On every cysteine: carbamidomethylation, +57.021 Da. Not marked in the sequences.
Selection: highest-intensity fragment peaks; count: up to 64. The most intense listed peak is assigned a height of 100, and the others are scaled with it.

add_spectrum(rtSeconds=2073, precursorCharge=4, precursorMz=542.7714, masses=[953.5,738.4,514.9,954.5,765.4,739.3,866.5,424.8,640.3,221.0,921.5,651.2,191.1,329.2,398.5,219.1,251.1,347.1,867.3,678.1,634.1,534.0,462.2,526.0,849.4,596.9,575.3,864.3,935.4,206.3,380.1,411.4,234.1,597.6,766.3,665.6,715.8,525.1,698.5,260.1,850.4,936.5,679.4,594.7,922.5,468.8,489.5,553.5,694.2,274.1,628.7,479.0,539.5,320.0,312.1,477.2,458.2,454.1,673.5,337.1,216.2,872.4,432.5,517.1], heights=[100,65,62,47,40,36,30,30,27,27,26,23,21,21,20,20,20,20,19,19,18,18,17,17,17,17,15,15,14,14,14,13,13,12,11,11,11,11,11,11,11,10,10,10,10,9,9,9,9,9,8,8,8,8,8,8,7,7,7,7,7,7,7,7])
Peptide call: LHEWICHPDLQVNDHVR
Confidence: probable
Error: +8.5 ppm
Share of listed intensity explained: 20%
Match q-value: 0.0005
Protein's organism: Homo sapiens
Neutral mass: 2167.056 Da
Residues whose order the peaks leave open: L1-H2, W4-I5, C6-H7, P8-D9, N13-D14, V16-R17
Fragment ions: y2 274.1 | y3^2 206.3 | y5 640.3 | y6 739.3 | y10^2 596.9 | b2 251.1 | b3 380.1 | b5 679.4 | b9^2 594.7 | b10^2 651.2 | b11^2 715.8 | b11^3 477.2 | y7-H2O 849.4 | y9-H2O^2 539.5 | y11^2 or b16^3 665.6

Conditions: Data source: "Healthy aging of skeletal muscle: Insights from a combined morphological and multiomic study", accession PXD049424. The origin of the sample is Homo sapiens. Sample details: material: skeletal muscle biopsy; clinical group: healthy (no neuromuscular disorder); extract: whole tissue protein lysate, tryptic digest. The enzyme used for digestion was trypsin. Fragmentation by HCD; spectra measured on Orbitrap Fusion Lumos. The fragment scans are low resolution (about ±0.5 m/z).